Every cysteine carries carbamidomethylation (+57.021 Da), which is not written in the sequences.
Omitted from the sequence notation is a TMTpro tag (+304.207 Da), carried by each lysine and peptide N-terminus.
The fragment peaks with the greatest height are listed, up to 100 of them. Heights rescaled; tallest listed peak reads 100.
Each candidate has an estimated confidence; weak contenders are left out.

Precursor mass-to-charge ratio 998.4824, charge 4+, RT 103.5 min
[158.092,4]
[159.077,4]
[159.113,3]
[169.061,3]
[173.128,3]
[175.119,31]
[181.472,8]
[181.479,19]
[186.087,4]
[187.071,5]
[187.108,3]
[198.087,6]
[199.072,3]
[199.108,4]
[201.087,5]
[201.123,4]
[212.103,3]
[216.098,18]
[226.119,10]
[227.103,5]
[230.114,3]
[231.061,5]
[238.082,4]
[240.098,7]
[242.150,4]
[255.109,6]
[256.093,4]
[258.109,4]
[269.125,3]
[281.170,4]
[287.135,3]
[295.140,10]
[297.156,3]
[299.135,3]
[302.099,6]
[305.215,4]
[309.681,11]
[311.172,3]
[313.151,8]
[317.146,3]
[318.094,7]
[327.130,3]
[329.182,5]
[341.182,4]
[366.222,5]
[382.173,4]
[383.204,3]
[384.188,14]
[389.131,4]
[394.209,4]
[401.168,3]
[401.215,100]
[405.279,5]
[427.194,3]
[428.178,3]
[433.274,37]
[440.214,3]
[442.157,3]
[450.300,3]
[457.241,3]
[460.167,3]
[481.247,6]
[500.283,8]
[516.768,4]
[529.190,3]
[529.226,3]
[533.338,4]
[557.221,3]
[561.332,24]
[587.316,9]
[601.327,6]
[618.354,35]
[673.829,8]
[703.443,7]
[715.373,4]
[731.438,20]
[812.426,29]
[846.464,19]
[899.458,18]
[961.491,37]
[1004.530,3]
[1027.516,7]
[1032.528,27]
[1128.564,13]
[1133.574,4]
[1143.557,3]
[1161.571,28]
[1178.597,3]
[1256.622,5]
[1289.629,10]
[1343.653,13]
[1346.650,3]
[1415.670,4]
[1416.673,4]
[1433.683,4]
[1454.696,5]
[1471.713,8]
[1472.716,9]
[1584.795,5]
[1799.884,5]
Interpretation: QQGLDDAEQGSLSDDAASVSQIQSQTQSPQSVPER, probability 0.99
Elemental formula: C156[13C]7H265N47[15N]2O67; Monoisotopic mass: 3989.9011 Da; Mass error: -0.2 ppm; Bond coverage: 25 of 34; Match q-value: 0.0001; Source protein: Gamma-adducin (Add3, Q9QYB5); Protein positions: 573-607; Organism: Mus musculus; Residues the ladder does not order: L12-V19, S20-Q21, P33-E34
Annotation: 175.119 y1+, 401.215 y3+, 500.283 y4+, 587.316 y5+, 715.373 y6+, 812.426 y7+, 899.458 y8+, 1027.516 y9+, 1128.564 y10+, 1256.622 y11+, 1343.653 y12+, 1471.713 y13+, 1584.795 y14+, 1799.884 y16+, 1415.670 y27++, 433.274 b1+, 561.332 b2+, 618.354 b3+, 731.438 b4+, 846.464 b5+, 961.491 b6+, 1032.528 b7+, 1161.571 b8+, 1289.629 b9+, 1346.650 b10+, 1433.683 b11+, 158.092 y1-NH3+, 287.135 y2-NH3+, 383.204 y3-H2O+, 384.188 y3-NH3+, 1454.696 y13-NH3+, 601.327 b3-NH3+, 1143.557 b8-H2O+, 405.279 a1+, 533.338 a2+, 703.443 a4+, 1004.530 a7+, 1133.574 a8+, 159.077 AS internal, 159.113 SV-CO internal, 173.128 SL-CO internal, 186.087 QG internal, 187.071 DA internal, 187.108 SV internal, 198.087 SQ-H2O internal, 199.108 PE-CO internal, 201.087 AE internal, 201.123 SL internal, 212.103 QT-H2O internal, 216.098 SQ internal, 226.119 PQ internal, 227.103 PE internal, 230.114 QT internal, 231.061 DD internal, 240.098 EQ-H2O internal, 242.150 QI internal, 258.109 EQ internal, 295.140 QSP-H2O internal, 299.135 SQT-H2O internal, 302.099 DDA internal, 311.172 SQI-H2O internal, 313.151 QSP internal, 317.146 SQT internal, 318.094 SDD internal, 329.182 SQI internal, 389.131 SDDA internal, 401.168 GLDD internal, 457.241 SQIQ internal, 305.215 intact tag, 1472.716 y13+ isotope

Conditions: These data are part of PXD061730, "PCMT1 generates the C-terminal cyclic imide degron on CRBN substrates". The study's record names Homo sapiens and Mus musculus. The study tests whether the enzyme PCMT1 forms the C-terminal cyclic imide degron recognised by cereblon (CRBN), and how PCMT1 and CRBN regulate substrates such as GLUL and PPA1. The deposited runs are high-pH fractions of one TMT-multiplexed proteome of hippocampus from wild-type and Crbn knockout mice, with 4 mice per genotype. Sample details: run type: fraction series; material: hippocampus; tmt channels: wild type and Crbn knockout mice (4 each); fraction: 7. enzyme=trypsin. Note that the data were acquired on Orbitrap Eclipse with HCD fragmentation.